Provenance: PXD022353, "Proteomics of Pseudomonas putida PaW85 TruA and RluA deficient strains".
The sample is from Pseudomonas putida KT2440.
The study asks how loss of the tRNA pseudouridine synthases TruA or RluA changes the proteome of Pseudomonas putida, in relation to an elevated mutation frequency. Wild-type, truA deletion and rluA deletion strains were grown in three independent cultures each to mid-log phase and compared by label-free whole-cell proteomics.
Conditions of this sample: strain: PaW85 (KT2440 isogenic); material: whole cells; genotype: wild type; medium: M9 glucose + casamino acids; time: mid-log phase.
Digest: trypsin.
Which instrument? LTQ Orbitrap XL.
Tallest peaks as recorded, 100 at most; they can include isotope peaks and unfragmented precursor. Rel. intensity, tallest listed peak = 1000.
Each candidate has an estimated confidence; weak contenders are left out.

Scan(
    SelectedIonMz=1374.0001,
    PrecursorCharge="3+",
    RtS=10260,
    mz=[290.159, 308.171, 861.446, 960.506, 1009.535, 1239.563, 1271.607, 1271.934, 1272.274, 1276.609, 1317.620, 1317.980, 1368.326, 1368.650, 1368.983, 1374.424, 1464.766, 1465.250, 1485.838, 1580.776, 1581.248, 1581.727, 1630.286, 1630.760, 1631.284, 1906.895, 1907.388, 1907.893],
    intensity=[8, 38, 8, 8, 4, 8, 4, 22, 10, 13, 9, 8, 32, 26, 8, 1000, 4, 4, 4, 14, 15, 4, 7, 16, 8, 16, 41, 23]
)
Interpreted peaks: 1009.535 y9, 1580.776 y27 2+, 1630.286 y28 2+, 1906.895 y33 2+, 1271.607 y33 3+, 308.171 b3, 861.446 b8, 960.506 b9, 290.159 b3-H2O, 1368.326 precursor-NH3 3+, 1368.650 precursor-NH3 3+ isotope, 1368.983 precursor-NH3 3+ 2nd isotope, 1907.388 y33 2+ isotope, 1907.893 y33 2+ 2nd isotope
Rank 1: GIHPDLIDVPKDEVKPEQFDERHADDDEPFSALAFK
How sure: 60%